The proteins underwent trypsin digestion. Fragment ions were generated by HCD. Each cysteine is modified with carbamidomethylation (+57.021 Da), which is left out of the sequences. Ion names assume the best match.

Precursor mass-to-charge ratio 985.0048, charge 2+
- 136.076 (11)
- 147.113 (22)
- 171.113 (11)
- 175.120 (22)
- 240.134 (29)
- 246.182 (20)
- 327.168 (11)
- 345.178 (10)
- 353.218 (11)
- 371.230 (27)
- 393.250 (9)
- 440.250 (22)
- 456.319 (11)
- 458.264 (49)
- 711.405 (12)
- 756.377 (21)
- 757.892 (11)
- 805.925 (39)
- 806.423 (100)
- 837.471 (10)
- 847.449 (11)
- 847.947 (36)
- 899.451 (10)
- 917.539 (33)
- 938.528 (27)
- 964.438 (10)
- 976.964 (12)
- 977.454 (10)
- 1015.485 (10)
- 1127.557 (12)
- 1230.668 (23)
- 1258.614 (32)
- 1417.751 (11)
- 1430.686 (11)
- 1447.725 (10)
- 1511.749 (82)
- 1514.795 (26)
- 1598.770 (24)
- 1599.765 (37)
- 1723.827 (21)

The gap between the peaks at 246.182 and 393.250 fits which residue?
The difference is 147.068, which corresponds to phenylalanine (F), residue mass 147.068.

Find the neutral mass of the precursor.
It comes to 1967.995 Da, via (m/z − 1.00728) × 2.

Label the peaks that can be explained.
[(147.113, "y1"), (240.134, "b2-H2O"), (246.182, "y2"), (353.218, "b3-H2O"), (371.230, "b3"), (393.250, "y3"), (440.250, "b4-H2O"), (458.264, "b4"), (711.405, "b7"), (756.377, "y13++"), (899.451, "y7"), (1127.557, "y9"), (1258.614, "y10"), (1511.749, "y13"), (1598.770, "y14"), (1599.765, "y14 13C"), (1723.827, "b15")]

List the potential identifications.
KEISPGVMIDTEEFFVK (near certain, 99%)

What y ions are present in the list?
y1, y2, y3, y7, y9, y10, y13 and y14.

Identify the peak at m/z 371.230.
The ion observed at m/z 371.230 is b3. It represents the first 3 residues (KEI), charge 1+.

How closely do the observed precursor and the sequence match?
Expected m/z 985.0030; deviation +1.8 ppm.

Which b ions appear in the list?
b3, b4, b7 and b15.